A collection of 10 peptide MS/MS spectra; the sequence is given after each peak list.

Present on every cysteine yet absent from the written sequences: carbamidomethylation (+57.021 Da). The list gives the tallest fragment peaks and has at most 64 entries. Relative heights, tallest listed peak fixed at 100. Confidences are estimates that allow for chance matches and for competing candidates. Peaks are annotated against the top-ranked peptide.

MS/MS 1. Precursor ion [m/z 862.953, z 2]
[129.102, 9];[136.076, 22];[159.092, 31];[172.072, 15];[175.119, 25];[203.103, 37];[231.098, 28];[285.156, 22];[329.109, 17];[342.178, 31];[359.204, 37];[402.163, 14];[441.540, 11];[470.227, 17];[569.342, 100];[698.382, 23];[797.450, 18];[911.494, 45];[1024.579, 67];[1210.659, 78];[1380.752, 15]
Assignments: 175.119 y1 +R, 359.204 y3 +PS, 569.342 y5 +PL, 698.382 y6 +E, 797.450 y7 +V, 911.494 y8 +N, 1024.579 y9 +L, 1210.659 y10 +W, 231.098 b2 +TE, 402.163 b4 +NG, 342.178 y3-NH3, 203.103 a2, 172.072 internal NG, 285.156 internal NGL, 159.092 imm W
Top candidate: TENGLWLNVEPLPSR (very high, 99%)
Mods: none
Chemical formula: C77H121N21O24
Order not fixed by the main ion series: T1-E2, N3-G4, P11-L12, P13-S14

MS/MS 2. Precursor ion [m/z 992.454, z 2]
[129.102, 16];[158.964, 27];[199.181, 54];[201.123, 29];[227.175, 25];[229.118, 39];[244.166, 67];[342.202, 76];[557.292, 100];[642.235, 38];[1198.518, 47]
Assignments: 244.166 y2 +PK, 557.292 y5 +PDT, 1198.518 y11, 227.175 b2 +LL, 342.202 b3 +D, 129.102 y1-H2O, 199.181 a2, 201.123 internal LD-CO, 229.118 internal LD, 642.235 internal PQGDED
Top candidate: LLDLDSEPQGDEDPDTPK (high, 90%)
Mods: none
Chemical formula: C83H130N20O36
Order not fixed by the main ion series: L4-E7, P8-D13, P14-T16, P17-K18

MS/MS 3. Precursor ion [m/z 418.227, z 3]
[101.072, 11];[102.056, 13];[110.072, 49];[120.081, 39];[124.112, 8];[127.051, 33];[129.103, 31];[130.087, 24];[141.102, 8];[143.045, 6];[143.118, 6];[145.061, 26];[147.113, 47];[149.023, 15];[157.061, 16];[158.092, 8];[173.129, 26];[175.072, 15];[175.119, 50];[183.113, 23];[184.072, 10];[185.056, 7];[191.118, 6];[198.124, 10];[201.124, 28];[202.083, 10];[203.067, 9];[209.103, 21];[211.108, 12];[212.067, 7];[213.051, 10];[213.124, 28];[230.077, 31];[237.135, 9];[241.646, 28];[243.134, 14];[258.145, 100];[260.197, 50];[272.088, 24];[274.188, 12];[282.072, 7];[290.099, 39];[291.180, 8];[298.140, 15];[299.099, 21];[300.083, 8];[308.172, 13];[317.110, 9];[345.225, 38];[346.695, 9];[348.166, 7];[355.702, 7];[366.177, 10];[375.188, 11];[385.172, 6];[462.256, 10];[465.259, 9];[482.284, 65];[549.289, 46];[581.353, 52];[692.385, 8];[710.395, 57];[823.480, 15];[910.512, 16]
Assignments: 175.119 y1 +R, 274.188 y2 +V, 345.225 y3 +A, 482.284 y4 +H, 241.646 y4++, 581.353 y5 +V, 291.180 y5++, 710.395 y6 +E, 355.702 y6++, 823.480 y7 +L, 910.512 y8 +S, 158.092 y1-NH3, 465.259 y4-NH3, 692.385 y6-H2O, 346.695 y6-H2O++, 211.108 b2-NH3, 299.099 internal NDS-H2O, 308.172 internal VHA, 317.110 internal NDS, 348.166 internal EVH-H2O, 366.177 internal EVH, 102.056 imm E, 110.072 imm H
Top candidate: INDSLEVHAVR (very high, 99%)
Mods: none
Chemical formula: C53H89N17O18
Order not fixed by the main ion series: I1-D3

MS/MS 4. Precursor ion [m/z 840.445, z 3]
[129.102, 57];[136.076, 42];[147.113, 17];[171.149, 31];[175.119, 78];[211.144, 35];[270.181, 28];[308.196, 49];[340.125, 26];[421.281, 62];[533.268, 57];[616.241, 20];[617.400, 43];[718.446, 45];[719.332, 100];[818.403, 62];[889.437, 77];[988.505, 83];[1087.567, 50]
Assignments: 175.119 y1 +R, 533.268 y5, 719.332 y7 +GE, 818.403 y8 +V, 889.437 y9 +A, 988.505 y10 +V, 1087.567 y11 +V, 211.144 b2 +LP, 308.196 b3 +P, 421.281 b4 +L, 617.400 b6 +PV, 718.446 b7 +T, 270.181 internal VVA
Top candidate: LPPLPVTPGM[Oxidation]EGAGVVVAVGEGVSDR (high, 85%); alternatively another sequence or form (very low, 15%)
Mods: oxidation on M10
Chemical formula: C110H183N29O36S
Order not fixed by the main ion series: L1-P2, P5-V6, P8-V15, G20-E21, G22-D25

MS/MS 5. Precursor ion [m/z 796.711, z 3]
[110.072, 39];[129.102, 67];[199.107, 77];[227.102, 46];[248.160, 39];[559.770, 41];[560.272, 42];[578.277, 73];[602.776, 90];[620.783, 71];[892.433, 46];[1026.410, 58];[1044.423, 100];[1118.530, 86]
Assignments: 248.160 y2 +TK, 578.277 y5 +SDQ, 892.433 y8 +NSI, 1118.530 y10 +PE, 559.770 y10++, 1044.423 b9, 129.102 y1-H2O, 560.272 y5-H2O, 1026.410 b9-H2O, 199.107 internal PE-CO, 227.102 internal PE, 110.072 imm H
Top candidate: ELTDGHFEDILPENSISDQTK (high, 90%)
Mods: none
Chemical formula: C102H158N26O40
Order not fixed by the main ion series: E1-D9, P12-E13, N14-I16, S17-Q19, T20-K21

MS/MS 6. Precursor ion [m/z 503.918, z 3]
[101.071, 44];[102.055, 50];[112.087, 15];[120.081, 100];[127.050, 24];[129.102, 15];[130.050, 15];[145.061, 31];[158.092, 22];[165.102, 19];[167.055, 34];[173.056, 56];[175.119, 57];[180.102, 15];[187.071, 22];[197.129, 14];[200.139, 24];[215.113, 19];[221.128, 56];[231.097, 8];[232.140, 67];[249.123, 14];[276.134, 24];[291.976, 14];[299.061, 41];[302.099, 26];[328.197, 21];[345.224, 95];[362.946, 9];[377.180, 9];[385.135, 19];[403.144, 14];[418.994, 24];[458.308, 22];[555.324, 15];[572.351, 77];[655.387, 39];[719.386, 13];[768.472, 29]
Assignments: 175.119 y1 +R, 232.140 y2 +G, 345.224 y3 +L, 458.308 y4 +L, 572.351 y5 +N, 719.386 y6 +M[Oxidation], 173.056 b2 +DG, 302.099 b3 +E, 403.144 b4 +T, 158.092 y1-NH3, 215.113 y2-NH3, 328.197 y3-NH3, 555.324 y5-NH3, 655.387 y6-CH4SO, 768.472 y7-CH4SO, 385.135 b4-H2O, 145.061 a2, 187.071 internal GE, 221.128 internal TF-CO, 231.097 internal ET, 249.123 internal TF, 276.134 internal FQ, 377.180 internal TFQ, 101.071 imm Q, 102.055 imm E, 112.087 imm R-NH3, 120.081 imm F
Top candidate: DGETFQLM[Oxidation]NLLGR (very high, 99%)
Mods: oxidation on M8
Chemical formula: C64H104N18O22S
Order not fixed by the main ion series: D1-G2, F5-L7

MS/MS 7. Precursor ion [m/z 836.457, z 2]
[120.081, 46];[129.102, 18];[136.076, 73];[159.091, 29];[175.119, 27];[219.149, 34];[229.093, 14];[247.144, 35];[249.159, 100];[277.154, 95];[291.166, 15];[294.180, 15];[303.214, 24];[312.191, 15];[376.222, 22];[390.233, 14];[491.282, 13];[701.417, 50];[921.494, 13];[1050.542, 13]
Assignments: 291.166 y3 +SGK, 390.233 y4 +V, 491.282 y5 +T, 701.417 y7 +PL, 921.494 y9 +GY, 1050.542 y10 +E, 277.154 b2 +YI, 376.222 b3 +V, 129.102 y1-H2O, 249.159 a2, 219.149 internal VF-CO, 247.144 internal VF, 294.180 internal PLT-H2O, 312.191 internal PLT, 120.081 imm F, 136.076 imm Y
Top candidate: YIVFVEGYPLTVSGK (very high, 99%)
Mods: none
Chemical formula: C81H122N16O22
Order not fixed by the main ion series: Y1-I2, F4-V5, G7-Y8, P9-L10, S13-K15

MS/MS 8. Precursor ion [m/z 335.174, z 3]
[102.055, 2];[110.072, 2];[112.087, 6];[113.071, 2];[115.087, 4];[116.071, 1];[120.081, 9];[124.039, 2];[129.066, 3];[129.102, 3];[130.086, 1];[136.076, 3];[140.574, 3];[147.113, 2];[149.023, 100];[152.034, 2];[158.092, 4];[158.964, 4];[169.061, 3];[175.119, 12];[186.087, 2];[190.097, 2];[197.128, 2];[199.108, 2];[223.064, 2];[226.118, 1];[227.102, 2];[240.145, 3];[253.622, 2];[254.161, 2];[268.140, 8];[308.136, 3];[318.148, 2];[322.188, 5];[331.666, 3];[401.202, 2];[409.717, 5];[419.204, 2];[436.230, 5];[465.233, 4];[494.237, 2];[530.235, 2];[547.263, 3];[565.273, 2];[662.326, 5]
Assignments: 175.119 y1 +R, 322.188 y2 +F, 436.230 y3 +N, 565.273 y4 +E, 662.326 y5 +P, 331.666 y5++, 409.717 y6++ +R, 186.087 b2 +GQ, 419.204 y3-NH3, 547.263 y4-H2O, 401.202 y6-NH3++, 465.233 y7-NH3++, 169.061 b2-NH3, 158.092 a2, 102.055 imm E, 112.087 imm R-NH3, 120.081 imm F
Top candidate: GQRPENFR (very high, 99%)
Mods: none
Chemical formula: C42H66N16O13
Order not fixed by the main ion series: G1-Q2

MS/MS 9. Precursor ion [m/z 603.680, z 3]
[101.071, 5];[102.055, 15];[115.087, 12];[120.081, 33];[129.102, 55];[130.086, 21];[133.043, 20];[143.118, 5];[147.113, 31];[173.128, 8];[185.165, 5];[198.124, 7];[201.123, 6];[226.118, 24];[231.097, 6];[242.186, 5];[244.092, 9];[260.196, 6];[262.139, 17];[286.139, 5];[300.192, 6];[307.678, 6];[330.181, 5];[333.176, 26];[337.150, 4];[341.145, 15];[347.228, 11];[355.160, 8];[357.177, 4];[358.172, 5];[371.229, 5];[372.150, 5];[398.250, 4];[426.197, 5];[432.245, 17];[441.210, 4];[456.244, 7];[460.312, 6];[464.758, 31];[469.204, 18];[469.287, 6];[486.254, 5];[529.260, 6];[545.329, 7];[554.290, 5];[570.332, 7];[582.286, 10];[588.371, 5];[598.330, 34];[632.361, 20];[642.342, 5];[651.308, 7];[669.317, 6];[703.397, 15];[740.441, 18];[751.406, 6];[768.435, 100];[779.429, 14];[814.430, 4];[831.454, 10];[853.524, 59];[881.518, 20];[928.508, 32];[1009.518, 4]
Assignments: 147.113 y1 +K, 260.196 y2 +I, 347.228 y3 +S, 460.312 y4 +I, 588.371 y5 +Q, 703.397 y6 +D, 831.454 y7 +Q, 928.508 y8 +P, 464.758 y8++, 398.250 b3 +RLQ, 469.287 b4 +A, 598.330 b5 +E, 768.435 b7 +LG, 881.518 b8 +I, 129.102 y1-H2O, 130.086 y1-NH3, 242.186 y2-H2O, 814.430 y7-NH3, 456.244 y8-NH3++, 751.406 b7-NH3, 570.332 a5, 740.441 a7, 853.524 a8, 341.145 internal PQD, 357.177 internal DQI, 372.150 internal QDQ, 469.204 internal PQDQ, 582.286 internal PQDQI, 669.317 internal PQDQIS, 101.071 imm Q, 102.055 imm E
Top candidate: RLQAELGIPQDQISIK (very high, 99%)
Mods: none
Chemical formula: C79H137N23O25
Order not fixed by the main ion series: R1-Q3, L6-G7

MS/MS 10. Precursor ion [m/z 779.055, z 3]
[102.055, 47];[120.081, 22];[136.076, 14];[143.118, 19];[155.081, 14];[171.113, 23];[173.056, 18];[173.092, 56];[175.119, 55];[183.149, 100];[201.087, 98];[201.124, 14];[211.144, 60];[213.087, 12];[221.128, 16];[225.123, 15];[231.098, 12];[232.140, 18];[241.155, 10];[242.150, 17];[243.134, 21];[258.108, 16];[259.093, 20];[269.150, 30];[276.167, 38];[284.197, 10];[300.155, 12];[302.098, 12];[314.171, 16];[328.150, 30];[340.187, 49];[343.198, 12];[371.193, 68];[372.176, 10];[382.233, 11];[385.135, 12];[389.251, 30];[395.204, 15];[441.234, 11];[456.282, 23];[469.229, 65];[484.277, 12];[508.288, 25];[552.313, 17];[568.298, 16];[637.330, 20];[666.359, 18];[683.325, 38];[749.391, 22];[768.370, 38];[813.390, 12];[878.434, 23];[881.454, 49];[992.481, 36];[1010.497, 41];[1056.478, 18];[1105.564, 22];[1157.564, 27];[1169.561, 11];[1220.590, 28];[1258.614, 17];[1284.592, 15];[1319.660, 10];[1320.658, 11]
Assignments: 175.119 y1 +R, 276.167 y2 +T, 389.251 y3 +L, 552.313 y4 +Y, 666.359 y5 +N, 813.390 y6 +M[Oxidation], 1056.478 y8 +NE, 1169.561 y9 +L, 1284.592 y10 +D, 201.087 b2 +AE, 314.171 b3 +L, 371.193 b4 +G, 484.277 b5 +I, 749.391 y6-CH4SO, 878.434 y7-CH4SO, 992.481 y8-CH4SO, 1105.564 y9-CH4SO, 1220.590 y10-CH4SO, 1319.660 y11-CH4SO, 683.325 y11-H2O++, 173.092 a2, 343.198 a4, 456.282 a5, 284.197 internal LGI, 300.155 internal ELG, 340.187 internal PLE, 372.176 internal LEE, 469.229 internal PLEE, 568.298 internal PLEEV, 102.055 imm E, 136.076 imm Y, 1320.658 y11-CH4SO isotope
Top candidate: AELGIPLEEVDLNEM[Oxidation]NYLTR (very high, 99%)
Mods: oxidation on M15
Chemical formula: C101H163N25O36S
Order not fixed by the main ion series: A1-E2, P6-V10, N13-E14

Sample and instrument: The material is from Rattus norvegicus. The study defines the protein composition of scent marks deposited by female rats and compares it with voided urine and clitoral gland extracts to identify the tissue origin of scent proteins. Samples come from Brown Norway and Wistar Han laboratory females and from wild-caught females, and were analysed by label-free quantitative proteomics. Scent marks, urine or clitoral gland extracts diluted in 25 mM ammonium bicarbonate, in-solution trypsin digestion; nanoLC C18 (50 cm) 3-40% acetonitrile gradient, Q Exactive or Q Exactive HF, DDA top-10 HCD, label-free quantification. The peptides come from proteins digested with trypsin.